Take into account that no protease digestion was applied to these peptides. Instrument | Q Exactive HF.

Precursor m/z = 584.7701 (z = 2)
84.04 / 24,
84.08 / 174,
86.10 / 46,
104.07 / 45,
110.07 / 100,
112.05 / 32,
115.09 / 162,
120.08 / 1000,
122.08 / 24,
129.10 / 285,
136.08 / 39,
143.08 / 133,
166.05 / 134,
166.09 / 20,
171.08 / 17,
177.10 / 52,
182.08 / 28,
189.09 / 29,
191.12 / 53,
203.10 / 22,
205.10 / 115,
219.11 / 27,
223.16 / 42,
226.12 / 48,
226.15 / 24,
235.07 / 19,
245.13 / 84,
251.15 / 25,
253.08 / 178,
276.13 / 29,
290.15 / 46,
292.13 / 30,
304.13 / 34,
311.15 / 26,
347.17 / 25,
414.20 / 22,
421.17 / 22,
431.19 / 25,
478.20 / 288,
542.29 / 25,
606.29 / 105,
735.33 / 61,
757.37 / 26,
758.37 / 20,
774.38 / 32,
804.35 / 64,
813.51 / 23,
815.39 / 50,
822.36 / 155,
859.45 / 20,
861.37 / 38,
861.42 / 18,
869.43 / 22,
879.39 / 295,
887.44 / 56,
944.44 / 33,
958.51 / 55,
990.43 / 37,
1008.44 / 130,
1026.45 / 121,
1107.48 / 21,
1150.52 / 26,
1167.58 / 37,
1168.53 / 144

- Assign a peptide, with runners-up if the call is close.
  AAFGSEKPQSM(+15.99) (confidence 99%)

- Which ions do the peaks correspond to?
  166.05 y1
253.08 y2
478.20 y4
606.29 y5
735.33 y6
822.36 y7
879.39 y8
1026.45 y9
143.08 b2
290.15 b3
347.17 b4
189.09 y2-CH4SO
235.07 y2-H2O
414.20 y4-CH4SO
542.29 y5-CH4SO
758.37 y7-CH4SO
804.35 y7-H2O
815.39 y8-CH4SO
861.37 y8-H2O
431.19 y8-H2O^2+
1008.44 y9-H2O
115.09 a2
1168.53 precursor
177.10 FG-CO internal
191.12 AF-CO internal
205.10 FG internal
219.11 AF internal
226.12 PQ internal
226.15 KP internal
276.13 AFG internal
292.13 FGS internal
421.17 FGSE internal
84.04 imm E-H2O
84.08 imm K-NH3
120.08 imm F

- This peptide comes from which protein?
  PALM2-AKAP2 fusion protein (PALM2AKAP2, Q9Y2D5, Homo sapiens), residues 844 to 854.